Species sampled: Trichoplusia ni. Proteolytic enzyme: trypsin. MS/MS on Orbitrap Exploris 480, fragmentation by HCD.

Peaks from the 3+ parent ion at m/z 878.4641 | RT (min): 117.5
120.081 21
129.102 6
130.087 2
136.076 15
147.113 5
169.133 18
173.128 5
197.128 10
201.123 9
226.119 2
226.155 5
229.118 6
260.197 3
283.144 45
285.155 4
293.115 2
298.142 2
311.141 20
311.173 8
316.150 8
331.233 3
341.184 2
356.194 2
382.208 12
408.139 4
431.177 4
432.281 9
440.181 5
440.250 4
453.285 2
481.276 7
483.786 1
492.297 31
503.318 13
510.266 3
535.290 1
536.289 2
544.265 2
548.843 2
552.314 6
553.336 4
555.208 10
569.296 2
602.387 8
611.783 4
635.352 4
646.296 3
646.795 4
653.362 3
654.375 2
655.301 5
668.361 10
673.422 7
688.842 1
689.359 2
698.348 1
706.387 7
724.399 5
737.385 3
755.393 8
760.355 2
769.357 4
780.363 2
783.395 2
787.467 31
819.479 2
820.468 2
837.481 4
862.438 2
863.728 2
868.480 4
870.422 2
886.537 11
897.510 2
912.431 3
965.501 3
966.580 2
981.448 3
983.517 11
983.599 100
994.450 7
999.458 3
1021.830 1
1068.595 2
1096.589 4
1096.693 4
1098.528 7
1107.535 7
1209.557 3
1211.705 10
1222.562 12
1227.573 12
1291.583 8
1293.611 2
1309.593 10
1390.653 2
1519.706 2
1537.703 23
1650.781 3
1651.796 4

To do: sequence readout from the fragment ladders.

Charge 3+ and m/z 878.4641 put the neutral mass of the precursor at 2632.370 Da.

Here is the y series, read from the C-terminus and starting from water plus a proton (19.018):
y1 147.113: +128.095 = K
y2 260.197: +113.084 = L/I
y3 331.233: +71.036 = A
y4 432.281: +101.048 = T
y5 503.318: +71.037 = A
y6 602.387: +99.069 = V
y7 673.422: +71.035 = A
y8 787.467: +114.045 = N
y9 886.537: +99.070 = V
y? 1211.705: +325.168 = a stretch of undetermined residues
Step from the final y ion to the whole peptide (MH+): 1421.67 = a stretch of undetermined residues

We read the b series from the N-terminus, starting from a proton (1.007):
b2 311.141: +310.134 = a gap that could be F + Y
b3 440.181: +129.040 = E
b4 555.208: +115.027 = D
b6 780.363: +225.155 = a gap that could be K + P
b8 994.450: +214.087 = a gap that could be D + V
b9 1107.535: +113.085 = L/I
b10 1222.562: +115.027 = D
b11 1309.593: +87.031 = S
b13 1537.703: +228.110 = a gap that could be D + L/I, or E + V, or M + P
b14 1650.781: +113.078 = L/I

b 1309.593 plus y 1211.705 differs from the neutral mass plus two protons by 113.09 = L/I
b 1537.703 plus y 1211.705 differs from the neutral mass plus two protons by 115.02 = D
b 1650.781 plus y 886.537 differs from the neutral mass plus two protons by 97.07 = P

Result: [gap 310.134]ED[gap 225.155][gap 214.087]LDSLDLPVNAVATALK, incomplete where a mass is shown. Any L could be I.

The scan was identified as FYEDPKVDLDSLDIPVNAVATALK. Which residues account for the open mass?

310.134 = FY (calculated 310.132)
225.155 = PK (calculated 225.148)
214.087 = VD (calculated 214.095)
Total: 2632.364 Da calculated, 2632.370 Da from the precursor.

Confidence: 0.99
Annotation:
imm(F) 120.081
y1-18 129.102
y1-17 130.087
imm(Y) 136.076
y1 147.113
internal-PV-28 169.133
internal-SL-28 173.128
internal-PV 197.128
internal-SL 201.123
internal-PK 226.155
internal-DL 229.118
y2 260.197
a2 283.144
internal-VNA 285.155
internal-YE 293.115
internal-LDS-18 298.142
b2 311.141
internal-PVN 311.173
internal-LDS 316.150
y3 331.233
internal-DPK 341.184
internal-NAVA 356.194
internal-PVNA 382.208
internal-YED 408.139
internal-DLDS 431.177
y4 432.281
b3 440.181
internal-DPKV 440.250
internal-PVNAV 481.276
y10-17^2+ 483.786
y10^2+ 492.297
y5 503.318
y11^2+ 548.843
internal-PVNAVA 552.314
internal-PKVDL 553.336
b4 555.208
y6 602.387
b10^2+ 611.783
b11-18^2+ 646.296
b11-18^2+ isotope 646.795
b11^2+ 655.301
internal-PKVDLD 668.361
y7 673.422
b13-18^2+ 760.355
b13^2+ 769.357
b6 780.363
y8 787.467
y16^2+ 820.468
y9 886.537
b8 994.450
b9 1107.535
y12 1211.705
b10 1222.562
b11-18 1291.583
b11 1309.593
b13-18 1519.706
b13 1537.703
b14 1650.781
b14 isotope 1651.796